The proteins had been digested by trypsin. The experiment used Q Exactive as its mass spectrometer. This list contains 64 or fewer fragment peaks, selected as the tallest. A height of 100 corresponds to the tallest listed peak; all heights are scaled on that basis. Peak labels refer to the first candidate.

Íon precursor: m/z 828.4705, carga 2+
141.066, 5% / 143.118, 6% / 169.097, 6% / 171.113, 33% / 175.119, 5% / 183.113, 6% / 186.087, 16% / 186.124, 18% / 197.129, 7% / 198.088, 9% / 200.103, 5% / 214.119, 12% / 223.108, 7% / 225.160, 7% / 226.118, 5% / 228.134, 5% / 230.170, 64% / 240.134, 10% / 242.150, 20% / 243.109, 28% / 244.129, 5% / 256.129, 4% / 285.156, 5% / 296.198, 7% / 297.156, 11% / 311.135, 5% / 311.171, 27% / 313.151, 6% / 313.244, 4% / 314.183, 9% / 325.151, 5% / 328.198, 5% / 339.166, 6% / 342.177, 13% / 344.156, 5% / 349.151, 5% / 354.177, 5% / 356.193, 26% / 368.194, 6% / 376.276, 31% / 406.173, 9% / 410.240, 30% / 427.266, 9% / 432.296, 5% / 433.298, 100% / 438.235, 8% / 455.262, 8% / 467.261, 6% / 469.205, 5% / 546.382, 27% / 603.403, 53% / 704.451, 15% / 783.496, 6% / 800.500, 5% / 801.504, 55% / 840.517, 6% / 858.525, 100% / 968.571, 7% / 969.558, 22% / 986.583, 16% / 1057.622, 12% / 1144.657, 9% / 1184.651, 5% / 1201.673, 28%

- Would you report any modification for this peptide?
  Yes (a TMT 6/10/11-plex tag on K16).

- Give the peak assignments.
  y_1 376.276 | y_2 433.298 | y_3 546.382 | y_4 603.403 | y_5 704.451 | y_6 801.504 | y_7 858.525 | y_8 986.583 | y_9 1057.622 | y_10 1144.657 | y_11 1201.673 | b_2 171.113 | b_3 242.150 | b_4 356.193 | b_5 455.262 | y_6-H2O 783.496 | y_7-H2O 840.517 | y_8-H2O 968.571 | y_8-NH3 969.558 | y_11-NH3 1184.651 | b_4-NH3 339.166 | b_5-NH3 438.235 | a_2 143.118 | a_4 328.198 | a_5 427.266 | internal AN 186.087 | internal NV-CO 186.124 | internal AQ 200.103 | internal NV 214.119 | internal VGS-H2O 226.118 | internal GLG 228.134 | internal GAN 243.109 | internal VGS 244.129 | internal GPT 256.129 | internal ANV 285.156 | internal GPTG 313.151 | internal GANV 342.177 | internal GSAQ 344.156 | internal AQGP 354.177 | intact tag 230.170

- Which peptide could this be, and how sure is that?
  LGANVGSAQGPTGLGK(tmt)
P(correct): 99%
Not ruled out: none found

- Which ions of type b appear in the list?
  b2, b3, b4 and b5.

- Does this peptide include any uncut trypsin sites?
  No missed sites.

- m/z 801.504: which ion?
  The ion y_6 accounts for m/z 801.504: the last 6 residues (PTGLGK), charge 1+.

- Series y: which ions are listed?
  y1, y2, y3, y4, y5, y6, y7, y8, y9, y10 and y11.